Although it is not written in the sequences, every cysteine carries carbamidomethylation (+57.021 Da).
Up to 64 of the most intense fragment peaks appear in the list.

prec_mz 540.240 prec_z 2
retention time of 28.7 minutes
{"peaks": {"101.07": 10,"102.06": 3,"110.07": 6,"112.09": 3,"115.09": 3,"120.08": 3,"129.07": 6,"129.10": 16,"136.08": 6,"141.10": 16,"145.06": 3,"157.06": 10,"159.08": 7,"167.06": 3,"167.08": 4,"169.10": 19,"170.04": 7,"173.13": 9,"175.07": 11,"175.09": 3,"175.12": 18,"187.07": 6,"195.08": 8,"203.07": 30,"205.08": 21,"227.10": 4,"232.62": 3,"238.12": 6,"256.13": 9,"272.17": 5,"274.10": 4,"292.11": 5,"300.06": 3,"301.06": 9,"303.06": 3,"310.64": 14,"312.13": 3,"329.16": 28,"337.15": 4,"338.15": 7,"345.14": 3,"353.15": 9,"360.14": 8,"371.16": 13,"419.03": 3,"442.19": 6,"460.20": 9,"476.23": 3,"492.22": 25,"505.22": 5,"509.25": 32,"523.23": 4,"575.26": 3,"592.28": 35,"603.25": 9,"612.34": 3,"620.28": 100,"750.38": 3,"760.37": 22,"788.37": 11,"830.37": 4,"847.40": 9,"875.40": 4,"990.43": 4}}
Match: RGDYQPASDA
Confidence: 99%
Mods: none
Monoisotopic mass: 1078.4680 Da
Explained intensity: 55%
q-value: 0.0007
Specificity: one end was not made by the enzyme
Residues whose order the peaks leave open: R1-D3, P6-A7
Fragment ions: {"Imm-Q": 101.07, "Imm-R-NH3": 112.09, "Imm-Y": 136.08, "y2-H2O": 187.07, "y2": 205.08, "int PAS-H2O": 238.12, "int PAS": 256.13, "y3-H2O": 274.10, "y3": 292.11, "b5 2+": 310.64, "b3-NH3": 312.13, "b3": 329.16, "y4-H2O": 345.14, "int PASD": 371.16, "y5-H2O": 442.19, "y5": 460.20, "b4": 492.22, "a5": 592.28, "b5-NH3": 603.25, "b5": 620.28, "a7": 760.37, "b7": 788.37, "a8": 847.40, "b8": 875.40, "b9": 990.43}

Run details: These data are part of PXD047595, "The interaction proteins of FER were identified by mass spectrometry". Species of origin: Arabidopsis thaliana. Bead-bound IP proteins denatured in GdmCl, filter-aided (10 kDa) trypsin digestion, C18 StageTip desalting; nano-LC C18 90 min gradient on Q Exactive Plus, top-20 DDA HCD. Sample conditions: genotype: FER-GFP transgenic; treatment: FER-GFP pull-down. Enzymatic digestion was performed using trypsin. The mass spectrometer used was Q Exactive Plus, with HCD as the fragmentation method.